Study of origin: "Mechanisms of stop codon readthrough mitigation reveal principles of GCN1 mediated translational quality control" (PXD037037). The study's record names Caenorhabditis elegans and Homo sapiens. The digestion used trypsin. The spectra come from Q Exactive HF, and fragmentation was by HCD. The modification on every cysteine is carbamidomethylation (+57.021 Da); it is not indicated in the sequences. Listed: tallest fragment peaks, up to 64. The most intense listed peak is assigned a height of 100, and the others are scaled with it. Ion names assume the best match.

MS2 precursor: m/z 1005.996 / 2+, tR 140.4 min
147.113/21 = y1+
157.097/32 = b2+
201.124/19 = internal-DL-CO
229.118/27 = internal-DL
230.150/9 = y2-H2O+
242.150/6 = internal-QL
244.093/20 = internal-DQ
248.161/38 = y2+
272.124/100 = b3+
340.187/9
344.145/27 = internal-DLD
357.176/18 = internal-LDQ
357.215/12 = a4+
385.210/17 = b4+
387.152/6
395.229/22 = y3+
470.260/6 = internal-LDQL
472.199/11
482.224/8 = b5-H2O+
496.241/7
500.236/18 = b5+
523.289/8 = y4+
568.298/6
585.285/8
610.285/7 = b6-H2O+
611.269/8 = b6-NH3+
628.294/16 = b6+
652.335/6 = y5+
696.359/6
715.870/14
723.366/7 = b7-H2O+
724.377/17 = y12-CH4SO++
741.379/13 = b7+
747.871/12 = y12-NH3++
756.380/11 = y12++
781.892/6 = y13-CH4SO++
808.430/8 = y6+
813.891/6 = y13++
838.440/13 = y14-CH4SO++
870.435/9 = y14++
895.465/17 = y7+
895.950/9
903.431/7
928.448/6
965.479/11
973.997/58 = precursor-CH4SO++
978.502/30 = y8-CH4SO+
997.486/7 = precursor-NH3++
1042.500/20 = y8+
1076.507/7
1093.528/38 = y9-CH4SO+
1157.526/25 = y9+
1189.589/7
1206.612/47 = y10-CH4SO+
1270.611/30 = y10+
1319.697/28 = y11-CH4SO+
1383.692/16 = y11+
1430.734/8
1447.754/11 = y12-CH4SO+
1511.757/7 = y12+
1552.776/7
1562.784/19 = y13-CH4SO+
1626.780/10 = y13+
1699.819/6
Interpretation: GVDLDQLLDM[Oxidation]SREQFTK
Match probability: 99%
Competing matches: nothing close
Monoisotopic mass: 2009.9728 Da; Matched intensity: 87%; Neutral mass: 2009.977 Da